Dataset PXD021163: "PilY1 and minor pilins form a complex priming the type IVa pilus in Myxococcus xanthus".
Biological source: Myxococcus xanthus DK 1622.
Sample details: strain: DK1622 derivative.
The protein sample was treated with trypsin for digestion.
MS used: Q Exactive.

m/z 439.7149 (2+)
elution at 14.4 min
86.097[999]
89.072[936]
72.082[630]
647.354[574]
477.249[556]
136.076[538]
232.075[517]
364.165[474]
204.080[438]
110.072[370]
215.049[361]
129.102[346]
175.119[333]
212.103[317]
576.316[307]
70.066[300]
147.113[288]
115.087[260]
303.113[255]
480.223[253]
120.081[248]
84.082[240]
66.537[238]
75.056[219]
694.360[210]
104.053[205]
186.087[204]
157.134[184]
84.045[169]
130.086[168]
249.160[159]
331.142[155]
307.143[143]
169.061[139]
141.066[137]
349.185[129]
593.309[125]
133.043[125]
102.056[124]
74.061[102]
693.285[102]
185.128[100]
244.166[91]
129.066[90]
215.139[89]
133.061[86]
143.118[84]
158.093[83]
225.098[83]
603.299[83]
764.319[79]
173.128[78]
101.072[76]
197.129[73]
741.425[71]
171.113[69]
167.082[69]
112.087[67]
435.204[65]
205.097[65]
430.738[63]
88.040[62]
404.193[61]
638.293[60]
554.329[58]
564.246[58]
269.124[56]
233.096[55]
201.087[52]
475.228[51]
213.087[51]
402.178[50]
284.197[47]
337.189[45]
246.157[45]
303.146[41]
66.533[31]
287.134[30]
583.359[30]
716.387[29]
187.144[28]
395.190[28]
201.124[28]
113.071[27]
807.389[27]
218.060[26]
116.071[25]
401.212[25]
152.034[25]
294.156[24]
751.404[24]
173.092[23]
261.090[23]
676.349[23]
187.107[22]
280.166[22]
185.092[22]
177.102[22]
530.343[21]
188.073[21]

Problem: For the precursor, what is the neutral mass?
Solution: Mass (neutral) 877.415 Da, computed as (m/z − 1.00728) × 2.

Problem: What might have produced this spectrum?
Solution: AC[Carbamidomethyl]AVIGC[Carbamidomethyl]K
Probability correct: 0.99
Could also be: none in contention

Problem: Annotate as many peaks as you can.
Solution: 147.113 is y1 | 307.143 is y2 | 364.165 is y3 | 477.249 is y4 | 576.316 is y5 | 647.354 is y6 | 807.389 is y7 | 404.193 is y7(2+) | 232.075 is b2 | 303.113 is b3 | 402.178 is b4 | 129.102 is y1-H2O | 130.086 is y1-NH3 | 204.080 is a2 | 284.197 is internal AVI | 331.142 is internal C[Carbamidomethyl]AV | 72.082 is immonium V | 84.082 is immonium K-NH3 | 86.097 is immonium L/I | 133.043 is immonium C(cam)